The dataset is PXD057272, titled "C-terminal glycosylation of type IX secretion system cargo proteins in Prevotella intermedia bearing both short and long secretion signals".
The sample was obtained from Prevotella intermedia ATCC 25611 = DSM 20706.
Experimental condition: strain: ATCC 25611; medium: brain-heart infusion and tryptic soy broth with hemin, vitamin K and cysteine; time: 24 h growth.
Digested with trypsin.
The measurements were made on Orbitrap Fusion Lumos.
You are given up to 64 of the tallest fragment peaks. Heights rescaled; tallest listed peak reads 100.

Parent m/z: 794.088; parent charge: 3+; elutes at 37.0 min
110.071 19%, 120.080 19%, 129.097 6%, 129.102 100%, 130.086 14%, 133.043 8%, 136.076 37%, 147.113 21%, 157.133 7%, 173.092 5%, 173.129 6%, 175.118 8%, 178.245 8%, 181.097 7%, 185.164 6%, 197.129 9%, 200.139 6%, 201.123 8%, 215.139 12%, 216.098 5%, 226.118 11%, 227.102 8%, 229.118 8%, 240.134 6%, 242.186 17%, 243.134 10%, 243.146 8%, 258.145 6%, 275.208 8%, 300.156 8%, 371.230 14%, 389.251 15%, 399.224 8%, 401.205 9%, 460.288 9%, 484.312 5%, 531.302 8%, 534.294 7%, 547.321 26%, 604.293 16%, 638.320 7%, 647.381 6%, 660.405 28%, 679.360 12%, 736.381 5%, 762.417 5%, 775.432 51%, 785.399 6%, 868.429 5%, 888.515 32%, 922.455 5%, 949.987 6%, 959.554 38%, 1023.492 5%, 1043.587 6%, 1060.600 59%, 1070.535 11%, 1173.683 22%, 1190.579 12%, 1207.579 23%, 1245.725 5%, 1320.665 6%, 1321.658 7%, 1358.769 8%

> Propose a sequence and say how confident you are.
{"LKELYC[Carbamidomethyl]NTNALTALDLSANKK": 0.99}

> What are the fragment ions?
129.102 -> y1-H2O | 130.086 -> y1-NH3 | 133.043 -> imm(C(cam)) | 136.076 -> imm(Y) | 147.113 -> y1 | 173.092 -> int. TA | 173.129 -> int. LS-CO | 197.129 -> int. LT-H2O | 201.123 -> int. LS | 215.139 -> int. LT | 216.098 -> int. NT | 229.118 -> int. LD | 240.134 -> int. KE-H2O | 242.186 -> b2 | 243.134 -> int. EL | 243.146 -> int. NK | 258.145 -> int. KE | 275.208 -> y2 | 300.156 -> int. ALD | 371.230 -> b3 | 389.251 -> y3 | 401.205 -> int. TALD | 460.288 -> y4 | 484.312 -> b4 | 534.294 -> int. KELY | 547.321 -> y5 | 604.293 -> b10^2 | 647.381 -> b5 | 660.405 -> y6 | 775.432 -> y7 | 888.515 -> y8 | 959.554 -> y9 | 1060.600 -> y10 | 1173.683 -> y11 | 1207.579 -> b10 | 1320.665 -> b11 | 1321.658 -> b11 13C | 1358.769 -> y13